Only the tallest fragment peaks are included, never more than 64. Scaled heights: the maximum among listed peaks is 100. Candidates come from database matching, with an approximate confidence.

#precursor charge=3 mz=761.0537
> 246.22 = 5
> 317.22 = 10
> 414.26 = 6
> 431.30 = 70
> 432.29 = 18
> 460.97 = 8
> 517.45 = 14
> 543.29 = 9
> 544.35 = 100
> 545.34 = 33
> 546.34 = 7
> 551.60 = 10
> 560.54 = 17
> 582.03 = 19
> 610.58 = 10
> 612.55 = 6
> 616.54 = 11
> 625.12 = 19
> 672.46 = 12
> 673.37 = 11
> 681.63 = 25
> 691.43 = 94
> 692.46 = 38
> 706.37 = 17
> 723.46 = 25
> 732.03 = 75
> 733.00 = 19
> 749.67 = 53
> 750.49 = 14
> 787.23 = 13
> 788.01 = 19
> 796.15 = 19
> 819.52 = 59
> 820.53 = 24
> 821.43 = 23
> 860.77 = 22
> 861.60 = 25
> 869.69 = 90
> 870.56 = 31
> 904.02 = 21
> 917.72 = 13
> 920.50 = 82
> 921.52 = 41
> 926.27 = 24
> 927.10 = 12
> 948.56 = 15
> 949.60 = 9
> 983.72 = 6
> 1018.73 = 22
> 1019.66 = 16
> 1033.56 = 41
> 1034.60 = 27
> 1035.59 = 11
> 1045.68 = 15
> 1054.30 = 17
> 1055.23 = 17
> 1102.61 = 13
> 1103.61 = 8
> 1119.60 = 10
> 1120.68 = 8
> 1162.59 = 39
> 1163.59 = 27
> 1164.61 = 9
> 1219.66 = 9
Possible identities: no peptide assigned

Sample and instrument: Material from Saccharomyces cerevisiae was analysed. The study asks whether the histone H3K4 methyltransferase complex SET1C/COMPASS interacts with and methylates the SWI/SNF remodeler subunit Snf2 in vivo. GFP-tagged Snf2 was affinity-purified with GFP nanobodies from wild-type and set1 deletion yeast strains (three biological replicates each, plus untagged controls), and co-purifying proteins and modifications were identified by LC-MS/MS. Recorded for this sample: material: Snf2-GFP affinity purification; extract: GFP nanobody pull-down, in-gel trypsin digest. Protein cleavage by trypsin. Instrument | Orbitrap Fusion. MS2 resolution: low (0.5 m/z tolerance).